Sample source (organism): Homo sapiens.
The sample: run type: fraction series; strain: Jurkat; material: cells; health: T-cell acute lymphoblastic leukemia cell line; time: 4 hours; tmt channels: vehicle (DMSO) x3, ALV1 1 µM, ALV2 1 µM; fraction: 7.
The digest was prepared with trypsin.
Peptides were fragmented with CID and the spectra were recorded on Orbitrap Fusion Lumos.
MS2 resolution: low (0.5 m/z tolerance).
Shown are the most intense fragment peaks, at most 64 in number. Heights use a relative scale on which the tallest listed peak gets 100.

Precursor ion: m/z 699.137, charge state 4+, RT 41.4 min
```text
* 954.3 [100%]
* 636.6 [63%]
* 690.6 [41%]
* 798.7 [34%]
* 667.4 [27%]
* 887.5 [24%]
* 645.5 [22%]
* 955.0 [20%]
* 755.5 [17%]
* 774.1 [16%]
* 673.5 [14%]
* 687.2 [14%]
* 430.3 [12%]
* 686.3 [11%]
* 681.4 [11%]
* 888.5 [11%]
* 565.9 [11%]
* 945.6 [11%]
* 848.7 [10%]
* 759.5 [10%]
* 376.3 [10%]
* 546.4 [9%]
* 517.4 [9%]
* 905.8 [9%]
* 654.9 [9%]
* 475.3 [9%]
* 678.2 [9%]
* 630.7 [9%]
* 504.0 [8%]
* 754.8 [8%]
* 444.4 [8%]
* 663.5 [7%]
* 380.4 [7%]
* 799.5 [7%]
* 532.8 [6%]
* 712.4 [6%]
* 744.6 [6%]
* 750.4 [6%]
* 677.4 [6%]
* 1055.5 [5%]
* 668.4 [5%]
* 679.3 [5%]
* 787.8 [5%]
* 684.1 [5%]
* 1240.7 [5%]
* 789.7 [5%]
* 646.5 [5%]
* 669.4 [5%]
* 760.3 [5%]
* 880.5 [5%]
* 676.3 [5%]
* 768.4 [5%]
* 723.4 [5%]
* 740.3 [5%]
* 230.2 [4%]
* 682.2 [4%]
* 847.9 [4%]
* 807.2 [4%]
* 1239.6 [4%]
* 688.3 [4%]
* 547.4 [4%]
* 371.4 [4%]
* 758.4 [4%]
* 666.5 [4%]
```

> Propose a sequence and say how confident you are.
1. (tmt)-TVSQNQPDVSHTSRPSPSIAVK(tmt), firm

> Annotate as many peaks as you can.
954.3 -> y16++, 636.6 -> y16+++, 798.7 -> y13++, 887.5 -> b6+, 774.1 -> b20+++, 430.3 -> b2+, 686.3 -> y11++, 888.5 -> b6+ isotope, 565.9 -> y14+++, 759.5 -> b5+, 376.3 -> y1+, 546.4 -> y3+, 517.4 -> b3+, 905.8 -> y15++, 475.3 -> y2+, 504.0 -> y12+++, 754.8 -> y12++, 760.3 -> b5+ isotope, 847.9 -> y14++, 547.4 -> y3+ isotope

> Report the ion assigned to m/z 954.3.
mz=954.3; ion=y16++; description=the last 16 residues (PDVSHTSRPSPSIAVK), charge 2+

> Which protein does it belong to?
Zinc finger and BTB domain-containing protein 21 (ZBTB21, Q9ULJ3), residues 162 to 183.